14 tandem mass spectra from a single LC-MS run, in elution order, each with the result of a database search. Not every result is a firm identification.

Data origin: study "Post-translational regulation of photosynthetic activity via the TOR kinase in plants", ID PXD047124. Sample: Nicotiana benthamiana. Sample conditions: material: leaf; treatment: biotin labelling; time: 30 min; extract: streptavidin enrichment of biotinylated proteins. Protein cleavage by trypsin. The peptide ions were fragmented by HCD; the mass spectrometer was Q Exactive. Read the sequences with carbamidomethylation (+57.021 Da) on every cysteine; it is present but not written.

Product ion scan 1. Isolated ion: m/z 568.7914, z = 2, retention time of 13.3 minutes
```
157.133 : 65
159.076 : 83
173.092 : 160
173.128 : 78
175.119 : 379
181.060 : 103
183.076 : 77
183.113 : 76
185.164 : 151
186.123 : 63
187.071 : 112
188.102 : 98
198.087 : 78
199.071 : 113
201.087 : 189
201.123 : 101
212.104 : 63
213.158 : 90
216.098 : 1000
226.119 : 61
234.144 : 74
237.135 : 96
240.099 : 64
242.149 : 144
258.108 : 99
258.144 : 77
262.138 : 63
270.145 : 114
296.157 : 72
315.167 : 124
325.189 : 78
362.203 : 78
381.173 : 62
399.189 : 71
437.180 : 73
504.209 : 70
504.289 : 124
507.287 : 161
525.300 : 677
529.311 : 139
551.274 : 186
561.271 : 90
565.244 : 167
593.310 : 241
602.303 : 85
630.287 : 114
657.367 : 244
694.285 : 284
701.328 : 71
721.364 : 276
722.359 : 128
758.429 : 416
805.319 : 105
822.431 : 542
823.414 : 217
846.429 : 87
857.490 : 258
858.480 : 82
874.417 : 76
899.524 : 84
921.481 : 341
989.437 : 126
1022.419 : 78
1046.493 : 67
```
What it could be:
* TNVTQSM[+15.9949]LAR	more likely than not
Assignments: 175.119 (y_1); 188.102 (a_2); 198.087 (b_2-H2O); 199.071 (b_2-NH3); 216.098 (b_2); 315.167 (b_3); 399.189 (b_4-NH3); 529.311 (y_5-CH4SO); 593.310 (y_5); 657.367 (y_6-CH4SO); 721.364 (y_6); 921.481 (y_8)

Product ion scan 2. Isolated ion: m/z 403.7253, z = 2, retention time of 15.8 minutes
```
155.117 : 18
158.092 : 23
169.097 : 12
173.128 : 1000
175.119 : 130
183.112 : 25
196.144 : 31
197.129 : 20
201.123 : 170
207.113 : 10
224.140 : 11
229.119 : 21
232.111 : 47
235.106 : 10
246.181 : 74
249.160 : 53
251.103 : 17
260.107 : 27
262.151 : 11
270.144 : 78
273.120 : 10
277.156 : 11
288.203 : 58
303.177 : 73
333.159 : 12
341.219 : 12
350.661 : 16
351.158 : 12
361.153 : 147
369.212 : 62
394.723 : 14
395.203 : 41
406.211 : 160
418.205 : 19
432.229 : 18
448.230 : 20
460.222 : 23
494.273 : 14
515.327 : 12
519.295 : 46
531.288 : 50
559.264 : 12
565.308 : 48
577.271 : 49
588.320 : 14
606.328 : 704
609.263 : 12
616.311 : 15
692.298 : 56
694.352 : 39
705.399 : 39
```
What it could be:
* TVSLCVK	highly likely
PTMs: only the fixed ones | Theoretical neutral mass: 805.4368 Da | Precursor mass error: -0.9 ppm | Intensity explained: 71%
Assignments: 173.128 (a_2); 183.112 (b_2-H2O); 201.123 (b_2); 232.111 (internal-CV-CO); 246.181 (y_2); 260.107 (internal-CV); 270.144 (b_3-H2O); 361.153 (internal-SLC); 394.723 (precursor-H2O^2); 406.211 (y_3); 460.222 (internal-VSLC); 519.295 (y_4); 588.320 (y_5-H2O); 606.328 (y_5); 705.399 (y_6)

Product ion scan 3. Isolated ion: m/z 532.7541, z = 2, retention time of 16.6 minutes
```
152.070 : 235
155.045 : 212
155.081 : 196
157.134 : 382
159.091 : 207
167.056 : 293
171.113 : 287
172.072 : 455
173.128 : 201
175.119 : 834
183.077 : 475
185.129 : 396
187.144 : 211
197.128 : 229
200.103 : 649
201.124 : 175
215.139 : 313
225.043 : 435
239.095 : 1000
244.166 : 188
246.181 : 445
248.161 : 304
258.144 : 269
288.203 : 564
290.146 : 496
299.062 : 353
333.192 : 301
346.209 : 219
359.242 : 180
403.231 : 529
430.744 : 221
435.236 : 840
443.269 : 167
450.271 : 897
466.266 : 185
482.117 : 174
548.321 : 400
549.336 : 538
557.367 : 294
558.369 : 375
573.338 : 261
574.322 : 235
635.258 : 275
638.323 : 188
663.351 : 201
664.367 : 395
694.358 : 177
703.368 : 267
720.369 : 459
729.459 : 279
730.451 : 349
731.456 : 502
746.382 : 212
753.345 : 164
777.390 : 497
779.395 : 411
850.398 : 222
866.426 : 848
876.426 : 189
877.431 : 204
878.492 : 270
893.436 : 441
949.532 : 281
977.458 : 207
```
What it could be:
* GNNDDVGFVK	highly likely
PTMs: none | Theoretical neutral mass: 1063.4934 Da | Precursor mass error: +0.2 ppm | Intensity explained: 17%
Assignments: 155.045 (b_2-NH3); 172.072 (b_2); 246.181 (y_2); 450.271 (y_4); 549.336 (y_5); 664.367 (y_6); 779.395 (y_7); 893.436 (y_8)

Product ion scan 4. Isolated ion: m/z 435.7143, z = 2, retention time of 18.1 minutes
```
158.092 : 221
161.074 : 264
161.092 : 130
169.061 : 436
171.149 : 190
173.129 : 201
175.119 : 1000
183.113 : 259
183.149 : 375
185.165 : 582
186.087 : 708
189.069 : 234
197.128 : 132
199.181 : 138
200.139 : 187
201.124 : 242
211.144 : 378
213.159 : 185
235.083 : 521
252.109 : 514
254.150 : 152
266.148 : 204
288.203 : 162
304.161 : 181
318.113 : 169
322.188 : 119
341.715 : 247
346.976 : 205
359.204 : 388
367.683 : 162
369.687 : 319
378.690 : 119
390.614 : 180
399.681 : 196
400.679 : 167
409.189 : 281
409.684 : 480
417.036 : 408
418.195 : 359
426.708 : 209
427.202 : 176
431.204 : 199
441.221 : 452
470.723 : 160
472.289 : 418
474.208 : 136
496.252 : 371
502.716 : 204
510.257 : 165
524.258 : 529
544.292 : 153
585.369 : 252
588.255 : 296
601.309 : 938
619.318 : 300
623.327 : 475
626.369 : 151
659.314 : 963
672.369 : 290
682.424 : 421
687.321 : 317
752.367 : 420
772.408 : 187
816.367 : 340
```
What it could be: unidentified

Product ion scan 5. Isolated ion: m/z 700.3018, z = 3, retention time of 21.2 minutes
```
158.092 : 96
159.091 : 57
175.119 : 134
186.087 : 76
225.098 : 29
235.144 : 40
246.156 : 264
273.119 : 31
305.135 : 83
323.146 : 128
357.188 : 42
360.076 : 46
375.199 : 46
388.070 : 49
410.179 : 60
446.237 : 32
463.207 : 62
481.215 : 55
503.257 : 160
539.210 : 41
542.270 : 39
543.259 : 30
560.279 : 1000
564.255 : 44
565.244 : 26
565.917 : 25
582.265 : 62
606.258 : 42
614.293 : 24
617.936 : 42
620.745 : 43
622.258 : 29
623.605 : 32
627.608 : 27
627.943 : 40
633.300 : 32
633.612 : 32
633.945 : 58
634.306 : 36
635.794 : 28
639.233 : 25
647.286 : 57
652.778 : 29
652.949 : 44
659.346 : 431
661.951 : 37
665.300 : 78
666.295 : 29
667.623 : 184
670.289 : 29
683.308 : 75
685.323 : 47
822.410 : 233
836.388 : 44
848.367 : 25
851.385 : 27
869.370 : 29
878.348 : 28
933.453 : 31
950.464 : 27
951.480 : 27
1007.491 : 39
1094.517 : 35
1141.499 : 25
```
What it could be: unidentified

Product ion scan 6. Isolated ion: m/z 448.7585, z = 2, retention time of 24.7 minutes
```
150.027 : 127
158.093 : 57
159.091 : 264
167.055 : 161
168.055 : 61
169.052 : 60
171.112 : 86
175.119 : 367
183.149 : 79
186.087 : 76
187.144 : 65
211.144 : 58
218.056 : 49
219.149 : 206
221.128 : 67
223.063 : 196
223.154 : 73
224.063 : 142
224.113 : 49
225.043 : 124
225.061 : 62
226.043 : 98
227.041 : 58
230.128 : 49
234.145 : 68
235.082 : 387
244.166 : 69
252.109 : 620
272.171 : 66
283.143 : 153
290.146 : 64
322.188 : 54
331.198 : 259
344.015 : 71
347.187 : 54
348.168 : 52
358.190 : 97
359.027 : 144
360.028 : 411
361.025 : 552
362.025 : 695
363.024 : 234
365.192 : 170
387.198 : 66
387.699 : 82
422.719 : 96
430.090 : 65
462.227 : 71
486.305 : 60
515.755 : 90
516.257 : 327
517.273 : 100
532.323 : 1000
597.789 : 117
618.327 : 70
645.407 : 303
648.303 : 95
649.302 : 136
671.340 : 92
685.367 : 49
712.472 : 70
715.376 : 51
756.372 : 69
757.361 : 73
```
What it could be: not identified

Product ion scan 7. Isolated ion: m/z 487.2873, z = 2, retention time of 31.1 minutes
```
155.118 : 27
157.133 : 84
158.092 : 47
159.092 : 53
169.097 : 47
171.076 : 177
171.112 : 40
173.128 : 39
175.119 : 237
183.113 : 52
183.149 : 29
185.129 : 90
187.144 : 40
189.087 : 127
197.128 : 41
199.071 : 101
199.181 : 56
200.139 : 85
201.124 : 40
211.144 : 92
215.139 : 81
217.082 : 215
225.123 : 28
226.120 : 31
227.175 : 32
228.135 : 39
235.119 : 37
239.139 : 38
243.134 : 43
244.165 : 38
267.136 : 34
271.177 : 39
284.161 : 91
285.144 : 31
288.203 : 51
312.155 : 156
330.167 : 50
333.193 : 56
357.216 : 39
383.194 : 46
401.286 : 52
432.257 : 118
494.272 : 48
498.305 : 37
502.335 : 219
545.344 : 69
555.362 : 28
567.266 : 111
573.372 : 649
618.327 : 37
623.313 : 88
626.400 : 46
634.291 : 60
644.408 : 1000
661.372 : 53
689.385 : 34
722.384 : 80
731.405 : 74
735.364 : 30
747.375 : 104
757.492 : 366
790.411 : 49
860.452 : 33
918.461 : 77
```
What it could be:
* ESLDKLIR	more likely than not
Assignments: 158.092 (y_1-NH3); 173.128 (internal-SL-CO); 175.119 (y_1); 183.113 (internal-SL-H2O); 189.087 (a_2); 199.071 (b_2-H2O); 199.181 (internal-LI-CO); 201.124 (internal-SL); 217.082 (b_2); 227.175 (internal-LI); 271.177 (y_2-NH3); 288.203 (y_2); 312.155 (b_3-H2O); 330.167 (b_3); 357.216 (internal-LDK); 401.286 (y_3); 626.400 (y_5-H2O); 644.408 (y_5); 757.492 (y_6)
Apparently also in the isolation window: IRDLYEQIVASR (3+, m/z 488.27): 432.257 (y_4); 498.305 (b_4); 545.344 (y_5); 790.411 (b_6); 918.461 (b_7)

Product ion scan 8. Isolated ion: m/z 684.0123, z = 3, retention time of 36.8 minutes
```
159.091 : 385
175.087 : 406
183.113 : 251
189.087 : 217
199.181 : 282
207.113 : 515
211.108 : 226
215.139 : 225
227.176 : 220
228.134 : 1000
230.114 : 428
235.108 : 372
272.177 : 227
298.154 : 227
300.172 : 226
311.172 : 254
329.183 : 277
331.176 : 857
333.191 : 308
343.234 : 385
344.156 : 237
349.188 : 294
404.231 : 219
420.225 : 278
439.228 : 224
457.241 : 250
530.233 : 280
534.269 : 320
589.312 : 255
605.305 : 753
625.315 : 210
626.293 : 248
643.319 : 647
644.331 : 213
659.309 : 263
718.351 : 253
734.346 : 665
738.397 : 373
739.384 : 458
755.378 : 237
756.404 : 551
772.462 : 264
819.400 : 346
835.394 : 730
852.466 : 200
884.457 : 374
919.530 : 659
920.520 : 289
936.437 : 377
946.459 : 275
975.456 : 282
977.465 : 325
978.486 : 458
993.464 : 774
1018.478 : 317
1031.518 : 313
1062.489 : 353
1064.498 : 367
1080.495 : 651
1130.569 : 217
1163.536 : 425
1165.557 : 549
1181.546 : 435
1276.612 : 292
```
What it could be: no peptide assigned

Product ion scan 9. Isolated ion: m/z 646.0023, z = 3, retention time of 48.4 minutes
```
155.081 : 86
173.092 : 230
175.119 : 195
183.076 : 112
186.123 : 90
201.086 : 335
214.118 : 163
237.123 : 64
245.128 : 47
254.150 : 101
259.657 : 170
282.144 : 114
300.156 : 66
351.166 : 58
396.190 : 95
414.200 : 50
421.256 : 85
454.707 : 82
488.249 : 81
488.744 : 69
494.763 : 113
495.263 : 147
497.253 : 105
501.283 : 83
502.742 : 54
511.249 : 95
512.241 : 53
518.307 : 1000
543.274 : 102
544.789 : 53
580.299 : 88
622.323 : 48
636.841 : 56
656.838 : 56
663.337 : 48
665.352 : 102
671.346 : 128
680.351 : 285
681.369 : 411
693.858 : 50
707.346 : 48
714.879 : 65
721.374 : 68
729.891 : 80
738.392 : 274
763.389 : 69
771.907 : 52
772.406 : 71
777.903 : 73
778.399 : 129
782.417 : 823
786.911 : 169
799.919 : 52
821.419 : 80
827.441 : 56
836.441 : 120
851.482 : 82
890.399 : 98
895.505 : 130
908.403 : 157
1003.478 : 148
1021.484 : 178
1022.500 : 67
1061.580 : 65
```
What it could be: unidentified

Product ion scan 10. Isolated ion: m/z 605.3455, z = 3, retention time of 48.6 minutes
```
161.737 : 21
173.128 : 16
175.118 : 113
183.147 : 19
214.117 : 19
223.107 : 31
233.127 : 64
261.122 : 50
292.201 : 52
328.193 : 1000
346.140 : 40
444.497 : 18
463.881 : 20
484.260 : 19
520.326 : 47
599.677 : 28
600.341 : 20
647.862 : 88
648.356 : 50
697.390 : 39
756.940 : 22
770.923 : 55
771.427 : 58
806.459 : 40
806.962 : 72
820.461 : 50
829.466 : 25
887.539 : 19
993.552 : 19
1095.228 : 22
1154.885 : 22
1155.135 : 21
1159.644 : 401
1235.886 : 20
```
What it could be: none found

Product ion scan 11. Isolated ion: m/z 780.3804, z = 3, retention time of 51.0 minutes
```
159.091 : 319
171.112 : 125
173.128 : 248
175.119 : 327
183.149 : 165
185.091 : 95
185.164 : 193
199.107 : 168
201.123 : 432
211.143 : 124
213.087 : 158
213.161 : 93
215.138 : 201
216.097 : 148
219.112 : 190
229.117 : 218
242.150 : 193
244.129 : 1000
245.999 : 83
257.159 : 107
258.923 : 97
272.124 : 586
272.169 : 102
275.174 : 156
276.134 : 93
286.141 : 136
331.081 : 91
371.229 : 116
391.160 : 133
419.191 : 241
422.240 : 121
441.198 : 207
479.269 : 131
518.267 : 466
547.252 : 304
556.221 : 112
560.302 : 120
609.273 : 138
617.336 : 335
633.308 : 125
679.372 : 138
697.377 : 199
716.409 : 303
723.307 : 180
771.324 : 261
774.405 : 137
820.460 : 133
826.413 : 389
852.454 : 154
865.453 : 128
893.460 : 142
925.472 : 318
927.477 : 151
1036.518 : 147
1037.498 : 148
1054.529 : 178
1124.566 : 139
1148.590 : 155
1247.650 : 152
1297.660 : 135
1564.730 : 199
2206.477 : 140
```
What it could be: not identified

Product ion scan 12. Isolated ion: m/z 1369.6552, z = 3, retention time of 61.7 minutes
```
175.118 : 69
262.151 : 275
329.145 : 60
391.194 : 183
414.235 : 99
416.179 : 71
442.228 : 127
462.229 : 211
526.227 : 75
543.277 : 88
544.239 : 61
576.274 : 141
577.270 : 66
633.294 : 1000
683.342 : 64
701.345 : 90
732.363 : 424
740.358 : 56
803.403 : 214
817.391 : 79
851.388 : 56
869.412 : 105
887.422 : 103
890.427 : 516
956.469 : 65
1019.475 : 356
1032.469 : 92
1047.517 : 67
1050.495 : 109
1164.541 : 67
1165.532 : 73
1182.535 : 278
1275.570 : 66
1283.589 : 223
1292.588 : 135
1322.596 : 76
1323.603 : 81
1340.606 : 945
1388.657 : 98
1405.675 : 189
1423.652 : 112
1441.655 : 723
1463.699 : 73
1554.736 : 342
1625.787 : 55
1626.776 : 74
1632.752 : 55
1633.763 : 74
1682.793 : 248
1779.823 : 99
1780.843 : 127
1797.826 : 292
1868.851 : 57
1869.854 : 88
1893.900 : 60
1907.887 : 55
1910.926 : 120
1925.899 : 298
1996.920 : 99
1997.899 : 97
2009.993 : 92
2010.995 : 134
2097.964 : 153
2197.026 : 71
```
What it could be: unassigned

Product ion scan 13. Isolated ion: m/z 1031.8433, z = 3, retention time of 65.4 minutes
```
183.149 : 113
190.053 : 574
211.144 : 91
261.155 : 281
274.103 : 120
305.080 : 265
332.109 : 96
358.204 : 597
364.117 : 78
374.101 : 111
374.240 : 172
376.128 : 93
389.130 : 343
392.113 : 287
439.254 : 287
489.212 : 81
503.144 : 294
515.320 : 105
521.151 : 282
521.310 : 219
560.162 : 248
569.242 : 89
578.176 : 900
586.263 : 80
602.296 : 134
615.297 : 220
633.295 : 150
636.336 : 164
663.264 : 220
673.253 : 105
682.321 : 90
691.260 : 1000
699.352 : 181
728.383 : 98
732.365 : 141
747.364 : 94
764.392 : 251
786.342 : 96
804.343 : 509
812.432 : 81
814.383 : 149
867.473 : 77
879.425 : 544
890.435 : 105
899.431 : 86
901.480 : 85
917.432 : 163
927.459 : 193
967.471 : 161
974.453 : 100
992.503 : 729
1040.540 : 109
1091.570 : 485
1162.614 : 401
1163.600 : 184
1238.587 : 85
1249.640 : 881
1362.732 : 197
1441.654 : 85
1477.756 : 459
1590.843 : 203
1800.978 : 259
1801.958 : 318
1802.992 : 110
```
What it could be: no peptide assigned

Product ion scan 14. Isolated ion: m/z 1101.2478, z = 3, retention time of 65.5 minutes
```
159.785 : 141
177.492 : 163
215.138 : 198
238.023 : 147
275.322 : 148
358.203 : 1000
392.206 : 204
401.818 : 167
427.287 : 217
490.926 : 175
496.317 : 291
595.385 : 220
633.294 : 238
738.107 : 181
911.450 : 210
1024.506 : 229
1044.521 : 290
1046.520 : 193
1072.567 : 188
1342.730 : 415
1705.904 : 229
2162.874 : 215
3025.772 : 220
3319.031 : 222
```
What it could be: not identified